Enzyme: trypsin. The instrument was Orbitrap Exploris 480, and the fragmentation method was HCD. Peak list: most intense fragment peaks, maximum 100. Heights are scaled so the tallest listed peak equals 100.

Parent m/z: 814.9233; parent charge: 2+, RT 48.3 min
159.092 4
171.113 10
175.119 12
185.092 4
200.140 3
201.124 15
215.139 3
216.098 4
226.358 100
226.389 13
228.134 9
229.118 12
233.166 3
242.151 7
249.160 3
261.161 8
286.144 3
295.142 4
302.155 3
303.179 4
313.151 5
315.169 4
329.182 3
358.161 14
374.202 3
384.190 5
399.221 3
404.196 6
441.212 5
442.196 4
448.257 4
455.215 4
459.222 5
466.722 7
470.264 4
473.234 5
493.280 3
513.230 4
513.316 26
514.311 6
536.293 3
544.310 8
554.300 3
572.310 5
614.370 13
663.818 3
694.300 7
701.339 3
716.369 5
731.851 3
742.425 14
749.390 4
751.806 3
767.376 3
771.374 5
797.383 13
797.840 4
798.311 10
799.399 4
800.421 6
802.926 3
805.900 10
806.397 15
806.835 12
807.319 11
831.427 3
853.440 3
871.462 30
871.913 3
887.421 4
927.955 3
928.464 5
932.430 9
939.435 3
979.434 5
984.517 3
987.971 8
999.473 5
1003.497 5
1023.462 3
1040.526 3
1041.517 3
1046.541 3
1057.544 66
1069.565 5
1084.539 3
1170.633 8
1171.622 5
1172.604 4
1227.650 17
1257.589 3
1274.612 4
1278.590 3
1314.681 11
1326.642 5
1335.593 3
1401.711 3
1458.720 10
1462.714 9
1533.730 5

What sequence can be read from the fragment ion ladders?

For precursor m/z 814.9233 and charge 2+: neutral mass 1627.832 Da.

Take water plus a proton (19.018) as the start and read the y series from the C-terminus:
y1 175.119: +156.101 = R
y 513.316: +338.197 = a gap, not read here
y 614.370: +101.054 = T
y 742.425: +128.055 = Q
y 871.462: +129.037 = E
y 1057.544: +186.082 = W
y 1170.633: +113.089 = L/I
y 1227.650: +57.017 = G
y 1314.681: +87.031 = S
y 1401.711: +87.030 = S
y 1458.720: +57.009 = G
Gap between the last y ion and the whole peptide (MH+): 170.12 = perhaps A + V, or G + L/I (order unknown)

Beginning at a proton (1.007), read the b ions from the N-terminus:
b2 171.113: +170.106 = perhaps A + V, or G + L/I (order unknown)
b3 228.134: +57.021 = G
b4 315.169: +87.035 = S
b6 459.222: +144.053 = perhaps G + S (order unknown)
b7 572.310: +113.088 = L/I
b9 887.421: +315.111 = perhaps E + W (order unknown)

Combined: [170.106]GSSGLWEQT[338.197]R. These steps give only the mass of each gap. Each L may be isoleucine.

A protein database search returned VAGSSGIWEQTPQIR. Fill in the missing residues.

VA weighs 170.106, for the gap of 170.106.
PQI weighs 338.195, for the gap of 338.197.
Total: 1627.832 Da calculated, 1627.832 Da from the precursor.

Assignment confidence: 99%
Matched peaks: Imm-W at 159.092 | b2 at 171.113 | y1 at 175.119 | a3 at 200.140 | int(AGS) at 216.098 | b3 at 228.134 | b4 at 315.169 | b5-H2O at 384.190 | b6-H2O at 441.212 | b6 at 459.222 | y4 at 513.316 | a7 at 544.310 | b7-H2O at 554.300 | b7 at 572.310 | y5 at 614.370 | y6 at 742.425 | precursor-NH3++ at 806.397 | y7-H2O at 853.440 | y7 at 871.462 | b9 at 887.421 | y8-NH3 at 1040.526 | y8 at 1057.544 | y9 at 1170.633 | y10 at 1227.650 | y11 at 1314.681 | y12 at 1401.711 | y13 at 1458.720